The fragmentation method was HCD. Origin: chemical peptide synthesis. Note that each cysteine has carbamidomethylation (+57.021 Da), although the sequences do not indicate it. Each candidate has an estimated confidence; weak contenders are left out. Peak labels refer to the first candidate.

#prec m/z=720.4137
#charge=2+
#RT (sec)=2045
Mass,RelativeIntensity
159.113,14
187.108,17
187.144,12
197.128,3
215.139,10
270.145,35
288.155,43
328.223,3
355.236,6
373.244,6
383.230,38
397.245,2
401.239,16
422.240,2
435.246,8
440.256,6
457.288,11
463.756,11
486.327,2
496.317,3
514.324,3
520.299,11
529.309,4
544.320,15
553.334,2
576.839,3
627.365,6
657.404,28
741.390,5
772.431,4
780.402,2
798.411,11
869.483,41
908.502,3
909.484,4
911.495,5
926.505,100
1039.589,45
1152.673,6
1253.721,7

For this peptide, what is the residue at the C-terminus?
K, lysine.

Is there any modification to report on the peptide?
None.

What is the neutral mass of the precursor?
1438.813 Da, obtained as 2 × (m/z − 1.00728).

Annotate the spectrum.
926.505 -> y9, 1039.589 -> y10, 288.155 -> b3, 869.483 -> y8, 383.230 -> b4-18, 270.145 -> b3-18, 657.404 -> y6, 187.108 -> b2, 401.239 -> b4, 544.320 -> y5, 159.113 -> a2, 187.144 -> TI-28 internal, 463.756 -> y9(2+), 457.288 -> y4, 520.299 -> y10(2+), 215.139 -> TI internal, 435.246 -> y8(2+), 1253.721 -> y12, 373.244 -> a4, 627.365 -> y12(2+), 1152.673 -> y11, 909.484 -> y9-17, 772.431 -> y7, 576.839 -> y11(2+), 496.317 -> b5-18, 908.502 -> y9-18, 328.223 -> TIL internal, 514.324 -> b5, 197.128 -> TI-18 internal, 553.334 -> b6-18, 486.327 -> a5

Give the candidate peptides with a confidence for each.
SVTILGPDISPGRK 99%

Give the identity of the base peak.
m/z: 926.505 | Ion: y9 | Description: the last 9 residues (GPDISPGRK), charge 1+